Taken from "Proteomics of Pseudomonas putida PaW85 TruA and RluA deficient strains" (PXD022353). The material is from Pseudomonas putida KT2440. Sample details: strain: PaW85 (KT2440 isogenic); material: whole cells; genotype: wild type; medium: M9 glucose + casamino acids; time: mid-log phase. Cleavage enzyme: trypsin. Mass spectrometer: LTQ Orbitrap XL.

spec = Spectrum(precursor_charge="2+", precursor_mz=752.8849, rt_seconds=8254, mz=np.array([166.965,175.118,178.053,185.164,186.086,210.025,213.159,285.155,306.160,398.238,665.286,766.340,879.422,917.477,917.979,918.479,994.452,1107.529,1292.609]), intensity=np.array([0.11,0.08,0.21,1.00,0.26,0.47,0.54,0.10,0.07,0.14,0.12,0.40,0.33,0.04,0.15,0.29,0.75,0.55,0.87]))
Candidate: IVGQLDLTTEEMR (prob. 99%)
Error: -3.4 ppm
Intensity explained: 80%
Neutral mass: 1503.755 Da
Identified fragments: 175.118 = y1 | 185.164 = a2 | 186.086 = int(GQ) | 213.159 = b2 | 285.155 = int(VGQ) | 306.160 = y2 | 398.238 = b4 | 665.286 = y5 | 766.340 = y6 | 879.422 = y7 | 994.452 = y8 | 1107.529 = y9 | 1292.609 = y11